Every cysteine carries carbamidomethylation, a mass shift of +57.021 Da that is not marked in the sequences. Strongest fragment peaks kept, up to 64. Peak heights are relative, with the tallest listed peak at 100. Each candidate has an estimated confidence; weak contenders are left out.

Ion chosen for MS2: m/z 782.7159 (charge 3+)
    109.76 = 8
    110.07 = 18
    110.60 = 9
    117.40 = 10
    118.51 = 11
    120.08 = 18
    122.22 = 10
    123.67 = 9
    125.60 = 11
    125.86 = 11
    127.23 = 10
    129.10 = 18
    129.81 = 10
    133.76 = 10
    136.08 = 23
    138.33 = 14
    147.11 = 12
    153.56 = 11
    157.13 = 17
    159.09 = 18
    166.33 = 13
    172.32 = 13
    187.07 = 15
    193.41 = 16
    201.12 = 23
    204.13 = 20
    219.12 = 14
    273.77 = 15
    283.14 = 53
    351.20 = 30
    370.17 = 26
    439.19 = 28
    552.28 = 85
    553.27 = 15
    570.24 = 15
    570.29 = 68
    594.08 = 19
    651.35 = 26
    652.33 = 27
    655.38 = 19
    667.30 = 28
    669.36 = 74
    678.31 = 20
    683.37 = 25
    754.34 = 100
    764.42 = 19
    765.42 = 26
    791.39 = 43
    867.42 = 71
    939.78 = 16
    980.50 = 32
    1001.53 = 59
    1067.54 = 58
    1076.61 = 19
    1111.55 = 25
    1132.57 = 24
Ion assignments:
y1	147.11
y2	204.13
y3	351.20
y6	667.30
y7	754.34
y8	867.42
y9	980.50
y10	1067.54
b7	791.39
b9	1001.53
b10	1132.57
y1-H2O	129.10
a2	157.13
F immonium	120.08
Y immonium	136.08
Proposed peptide: IADYKAEPIMM(+15.99)SLLSSNDFGK (probable)
PTMs: oxidation on M11; Calculated monoisotopic mass: 2345.1283 Da; Mass error: -1.0 ppm; Matched intensity: 38%; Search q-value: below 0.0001; Measured neutral mass: 2345.126 Da

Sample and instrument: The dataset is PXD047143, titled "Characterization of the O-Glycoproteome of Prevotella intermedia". Taxon: Prevotella intermedia ATCC 25611 = DSM 20706. Experimental condition: strain: ATCC 25611. The protease here was trypsin. What were the spectra measured on? Orbitrap Fusion Lumos.